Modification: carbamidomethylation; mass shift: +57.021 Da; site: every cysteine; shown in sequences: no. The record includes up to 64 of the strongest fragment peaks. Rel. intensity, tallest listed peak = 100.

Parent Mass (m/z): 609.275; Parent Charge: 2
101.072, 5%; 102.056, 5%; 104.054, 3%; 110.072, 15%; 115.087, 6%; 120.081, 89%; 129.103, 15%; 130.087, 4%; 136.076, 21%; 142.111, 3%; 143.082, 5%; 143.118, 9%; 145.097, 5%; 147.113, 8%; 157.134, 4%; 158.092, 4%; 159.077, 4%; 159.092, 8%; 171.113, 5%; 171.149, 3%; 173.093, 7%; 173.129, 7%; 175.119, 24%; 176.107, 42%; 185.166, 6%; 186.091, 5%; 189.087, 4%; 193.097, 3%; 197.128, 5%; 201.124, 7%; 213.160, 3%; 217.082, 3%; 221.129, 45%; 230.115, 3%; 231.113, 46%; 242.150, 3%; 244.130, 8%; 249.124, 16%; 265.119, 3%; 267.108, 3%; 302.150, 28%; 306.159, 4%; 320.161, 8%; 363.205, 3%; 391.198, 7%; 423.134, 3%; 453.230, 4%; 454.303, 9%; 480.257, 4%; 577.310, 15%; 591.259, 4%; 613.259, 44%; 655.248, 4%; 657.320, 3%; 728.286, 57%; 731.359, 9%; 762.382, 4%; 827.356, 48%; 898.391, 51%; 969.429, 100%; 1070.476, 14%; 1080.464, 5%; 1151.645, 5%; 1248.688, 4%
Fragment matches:
  175.119 y1
  306.159 y2
  453.230 y3
  613.259 y4
  728.286 y5
  827.356 y6
  898.391 y7
  969.429 y8
  1070.476 y9
  249.124 b2
  320.161 b3
  391.198 b4
  158.092 y1-NH3
  231.113 b2-H2O
  302.150 b3-H2O
  221.129 a2
  363.205 a4
  115.087 internal-AA-CO
  143.082 internal-AA
  143.118 internal-AV-CO
  145.097 internal-TA-CO
  171.113 internal-AV
  173.093 internal-TA
  242.150 internal-AAV
  244.130 internal-TAA
  423.134 internal-DCF
  104.054 imm M
  120.081 imm F
Likeliest peptide: FTAAVDCFMR, almost certain, 99%
PTMs: only the fixed ones | Formula: C53H80N14O15S2 | Calculated monoisotopic mass: 1216.5369 Da | Explained intensity: 71% | Backbone bonds with an ion: 9 of 9 | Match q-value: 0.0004 | Observed mass: 1216.535 Da

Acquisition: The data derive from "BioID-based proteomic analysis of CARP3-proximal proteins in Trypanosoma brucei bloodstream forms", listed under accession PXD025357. The sample was prepared from Trypanosoma brucei. Conditions of this sample: material: cells; time: bloodstream form. Digestion of the proteins employed trypsin. The experiment used Q Exactive as its mass spectrometer. Fragment peaks have been charge-reduced to 1+ wherever their charge could be determined.